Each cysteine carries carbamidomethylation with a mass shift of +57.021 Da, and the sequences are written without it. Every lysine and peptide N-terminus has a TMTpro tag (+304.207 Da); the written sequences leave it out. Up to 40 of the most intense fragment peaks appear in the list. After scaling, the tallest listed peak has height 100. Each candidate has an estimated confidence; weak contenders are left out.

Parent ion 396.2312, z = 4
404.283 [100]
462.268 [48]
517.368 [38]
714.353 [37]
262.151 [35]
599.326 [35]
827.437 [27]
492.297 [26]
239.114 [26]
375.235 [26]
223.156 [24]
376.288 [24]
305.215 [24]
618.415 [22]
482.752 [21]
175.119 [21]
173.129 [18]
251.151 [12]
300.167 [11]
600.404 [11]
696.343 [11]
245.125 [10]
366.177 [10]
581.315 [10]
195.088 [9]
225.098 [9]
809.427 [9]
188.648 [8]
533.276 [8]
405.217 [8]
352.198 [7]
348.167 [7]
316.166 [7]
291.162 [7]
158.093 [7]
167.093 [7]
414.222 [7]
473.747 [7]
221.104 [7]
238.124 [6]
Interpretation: VLTHIDHSLSR, secure, 99%
Formula: C63[13C]7H117N19[15N]2O20
Theoretical neutral mass: 1580.8959 Da
Precursor mass error: -0.1 ppm
Explained intensity: 91%
Bonds covered: 10 of 10
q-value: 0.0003
Protein: Methionine--tRNA ligase, cytoplasmic (Mars1, Q68FL6)
Precursor neutral mass: 1580.896 Da
Stretches of unproven order: none
Peak identities:
404.283,b_1
462.268,y_4
517.368,b_2
714.353,y_6
262.151,y_2
599.326,y_5
827.437,y_7
492.297,b_6(2+)
239.114,internal-TH
375.235,y_3
223.156,internal-HI-CO
376.288,a_1
305.215,cleaved tag
618.415,b_3
482.752,y_8(2+)
175.119,y_1
251.151,internal-HI
300.167,y_5(2+)
600.404,b_3-H2O
696.343,y_6-H2O
245.125,y_2-NH3
366.177,internal-HID
581.315,y_5-H2O
225.098,internal-HS
809.427,y_7-H2O
533.276,y_9(2+)
405.217,y_7-H2O(2+)
352.198,internal-LTH
291.162,y_5-H2O(2+)
158.093,y_1-NH3
414.222,y_7(2+)
473.747,y_8-H2O(2+)
221.104,internal-TH-H2O

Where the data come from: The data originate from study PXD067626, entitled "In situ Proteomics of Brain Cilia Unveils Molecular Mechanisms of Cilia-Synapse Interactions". Organism of origin: Mus musculus. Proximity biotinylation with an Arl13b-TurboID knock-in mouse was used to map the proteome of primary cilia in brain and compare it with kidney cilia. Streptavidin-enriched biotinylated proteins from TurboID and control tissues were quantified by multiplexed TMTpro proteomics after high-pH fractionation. Recorded for this sample: extract: streptavidin-enriched biotinylated proteins; fraction: fraction 7. Digest: trypsin. Fragment ions were generated by HCD.